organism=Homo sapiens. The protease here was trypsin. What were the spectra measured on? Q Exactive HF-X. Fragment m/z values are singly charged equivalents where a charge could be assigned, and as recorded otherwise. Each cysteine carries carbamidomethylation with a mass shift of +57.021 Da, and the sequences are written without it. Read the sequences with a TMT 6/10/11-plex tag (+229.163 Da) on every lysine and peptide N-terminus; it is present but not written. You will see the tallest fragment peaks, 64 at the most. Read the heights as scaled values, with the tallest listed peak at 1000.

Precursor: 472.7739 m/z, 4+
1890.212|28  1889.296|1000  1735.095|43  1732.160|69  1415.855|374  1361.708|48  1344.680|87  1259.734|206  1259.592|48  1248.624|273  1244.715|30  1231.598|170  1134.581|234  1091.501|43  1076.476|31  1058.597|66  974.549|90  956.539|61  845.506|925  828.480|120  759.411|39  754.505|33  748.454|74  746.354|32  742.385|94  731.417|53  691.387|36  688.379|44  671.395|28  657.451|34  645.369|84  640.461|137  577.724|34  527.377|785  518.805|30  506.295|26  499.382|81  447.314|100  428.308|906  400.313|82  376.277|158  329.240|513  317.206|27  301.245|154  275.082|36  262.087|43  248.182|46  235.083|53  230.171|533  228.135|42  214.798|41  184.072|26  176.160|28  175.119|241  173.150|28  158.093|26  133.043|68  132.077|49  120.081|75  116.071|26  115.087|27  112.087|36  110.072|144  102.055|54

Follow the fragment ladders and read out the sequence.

The precursor has m/z 472.7739 and charge 4+, which gives a neutral mass of 1887.066 Da.

y series, read from the C-terminus, starting from water plus a proton (19.018):
y1 175.119: +156.101 = R
y ion 748.454: +573.335 = a gap of unknown composition
y ion 845.506: +97.052 = P
y ion 974.549: +129.043 = E
y ion 1134.581: +160.032 = C(+57.02)
y ion 1248.624: +114.043 = N
y ion 1361.708: +113.084 = L/I
Remaining mass between the last y ion and MH+: 526.37 = a gap of unknown composition

b ions read from the N-terminal end; the starting point is a proton (1.007):
b1 329.240: +328.233 = V with the terminal +229.16
b2 428.308: +99.068 = V
b3 527.377: +99.069 = V
b4 640.461: +113.084 = L/I
b5 754.505: +114.044 = N

Result: VVVLNCEP[573.335]R, incomplete where a mass is shown. Any L could be I.

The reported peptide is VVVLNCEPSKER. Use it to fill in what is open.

573.335 = SK[TMT6plex]E (calculated 573.333)
Peptide mass: 1887.065 Da (calculated).

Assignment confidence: secure
What each peak is:
mz,ion
102.055,imm(E)
112.087,imm(R-NH3)
133.043,imm(C(cam))
158.093,y1-NH3
175.119,y1
228.135,int LN
230.171,cleaved tag
275.082,int NC
301.245,a1
329.240,b1
400.313,a2
428.308,b2
499.382,a3
527.377,b3
640.461,b4
671.395,int EPSK
748.454,y4
754.505,b5
828.480,y5-NH3
845.506,y5
956.539,y6-H2O
974.549,y6
1134.581,y7
1231.598,y8-NH3
1248.624,y8
1344.680,y9-NH3
1361.708,y9